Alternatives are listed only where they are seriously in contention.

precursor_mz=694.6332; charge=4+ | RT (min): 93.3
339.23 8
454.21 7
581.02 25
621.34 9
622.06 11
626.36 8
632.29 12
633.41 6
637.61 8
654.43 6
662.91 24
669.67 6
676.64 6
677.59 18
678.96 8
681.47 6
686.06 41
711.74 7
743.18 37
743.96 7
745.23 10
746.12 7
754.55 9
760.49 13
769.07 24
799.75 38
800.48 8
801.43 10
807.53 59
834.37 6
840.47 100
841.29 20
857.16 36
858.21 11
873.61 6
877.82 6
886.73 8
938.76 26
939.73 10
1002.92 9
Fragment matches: y_6 632.29, y_7 +K 760.49, y_8 +L 873.61, y_12++ 621.34, y_13++ +E 686.06, y_14++ +N 743.18, y_15++ +I 799.75, y_16++ +D 857.16, y_17++ +Y 938.76, y_18++ +Q 1002.92, y_19+++ +K 711.74, y_20+++ +T 745.23, y_21+++ +A 769.07, y_22+++ +D 807.53, y_23+++ +V 840.47, b_3-H2O 339.23, b_4-H2O 454.21, b_7-H2O 754.55, b_16-H2O++ 886.73
Match: EKVDATKQYDINEAIALLKELATAK
Estimated probability: 0.99
Competing matches: none in contention
Modifications: none; Elemental formula: C123H207N31O41; Calculated monoisotopic mass: 2774.5066 Da; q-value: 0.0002; Observed mass: 2774.504 Da; Residues the ladder does not order: E1-K2, A14-L17, E20-K25

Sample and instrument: Enzyme: trypsin. How were the spectra acquired? On LTQ Orbitrap Elite, using CID. Fragments were measured at unit resolution, so match them within 0.5 m/z.